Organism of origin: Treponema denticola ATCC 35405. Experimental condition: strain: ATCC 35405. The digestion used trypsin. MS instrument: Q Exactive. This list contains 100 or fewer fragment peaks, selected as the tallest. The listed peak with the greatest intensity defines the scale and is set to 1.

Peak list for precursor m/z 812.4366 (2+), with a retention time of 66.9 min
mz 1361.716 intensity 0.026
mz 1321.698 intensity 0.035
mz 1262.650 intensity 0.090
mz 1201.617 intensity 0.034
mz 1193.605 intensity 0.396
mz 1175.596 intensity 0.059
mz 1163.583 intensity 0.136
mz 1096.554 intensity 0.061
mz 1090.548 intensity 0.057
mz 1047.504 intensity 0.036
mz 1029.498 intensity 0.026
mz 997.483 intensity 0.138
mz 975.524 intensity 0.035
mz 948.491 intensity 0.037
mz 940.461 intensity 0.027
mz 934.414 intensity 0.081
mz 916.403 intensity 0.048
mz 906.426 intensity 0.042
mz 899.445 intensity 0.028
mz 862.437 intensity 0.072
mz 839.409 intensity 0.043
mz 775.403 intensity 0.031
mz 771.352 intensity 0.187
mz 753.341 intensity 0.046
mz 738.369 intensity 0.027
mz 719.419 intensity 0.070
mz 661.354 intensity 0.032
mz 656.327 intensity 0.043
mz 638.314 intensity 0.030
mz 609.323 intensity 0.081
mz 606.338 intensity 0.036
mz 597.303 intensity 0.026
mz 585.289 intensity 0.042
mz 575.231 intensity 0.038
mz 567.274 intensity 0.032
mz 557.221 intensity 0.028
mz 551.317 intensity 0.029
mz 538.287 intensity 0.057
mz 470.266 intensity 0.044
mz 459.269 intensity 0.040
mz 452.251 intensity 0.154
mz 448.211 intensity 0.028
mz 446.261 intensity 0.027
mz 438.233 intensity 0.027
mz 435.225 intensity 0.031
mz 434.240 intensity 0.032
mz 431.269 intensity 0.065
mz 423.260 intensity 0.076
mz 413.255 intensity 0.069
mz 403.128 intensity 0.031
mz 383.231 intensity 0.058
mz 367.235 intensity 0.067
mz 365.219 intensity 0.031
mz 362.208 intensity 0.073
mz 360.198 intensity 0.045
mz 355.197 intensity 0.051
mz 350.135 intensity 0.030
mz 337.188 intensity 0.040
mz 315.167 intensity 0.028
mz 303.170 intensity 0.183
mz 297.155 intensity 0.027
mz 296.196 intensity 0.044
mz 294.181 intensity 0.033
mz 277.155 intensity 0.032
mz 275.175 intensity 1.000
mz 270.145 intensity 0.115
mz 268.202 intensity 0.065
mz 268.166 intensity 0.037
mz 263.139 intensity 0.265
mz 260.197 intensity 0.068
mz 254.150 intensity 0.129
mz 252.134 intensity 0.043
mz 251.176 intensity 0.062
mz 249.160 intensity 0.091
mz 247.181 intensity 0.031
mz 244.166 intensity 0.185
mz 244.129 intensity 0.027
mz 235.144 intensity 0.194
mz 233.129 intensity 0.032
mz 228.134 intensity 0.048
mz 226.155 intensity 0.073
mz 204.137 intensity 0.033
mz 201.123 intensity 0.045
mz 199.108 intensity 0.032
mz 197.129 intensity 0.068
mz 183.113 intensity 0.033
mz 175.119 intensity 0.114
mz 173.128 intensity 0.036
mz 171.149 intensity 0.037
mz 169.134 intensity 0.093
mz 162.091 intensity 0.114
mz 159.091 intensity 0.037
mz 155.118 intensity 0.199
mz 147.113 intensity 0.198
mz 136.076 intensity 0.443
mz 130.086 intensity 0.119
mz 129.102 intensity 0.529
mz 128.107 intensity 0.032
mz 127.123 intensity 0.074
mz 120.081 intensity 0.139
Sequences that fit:
#1 [+26.0157]-YLKPVGTTEADYIK (probable)
Mods: an acetaldehyde adduct on the N-terminus | Monoisotopic mass: 1622.8556 Da | Precursor mass error: +1.9 ppm | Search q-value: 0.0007 | Species: Treponema denticola | Stretches of unproven order: Y1-L2
Peak assignments: 129.102 = y1-H2O, 130.086 = y1-NH3, 136.076 = imm. Y, 147.113 = y1, 162.091 = a1, 254.150 = PVG internal, 260.197 = y2, 275.175 = a2, 303.170 = b2, 350.135 = ADY internal, 355.197 = PVGT internal, 413.255 = b3-H2O, 423.260 = y3, 431.269 = b3, 538.287 = y4, 585.289 = PVGTTE internal, 597.303 = y11^2+, 609.323 = y5, 661.354 = y12^2+, 738.369 = y6, 839.409 = y7, 940.461 = y8, 997.483 = y9, 1096.554 = y10, 1175.596 = y11-H2O, 1193.605 = y11, 1201.617 = b11, 1321.698 = y12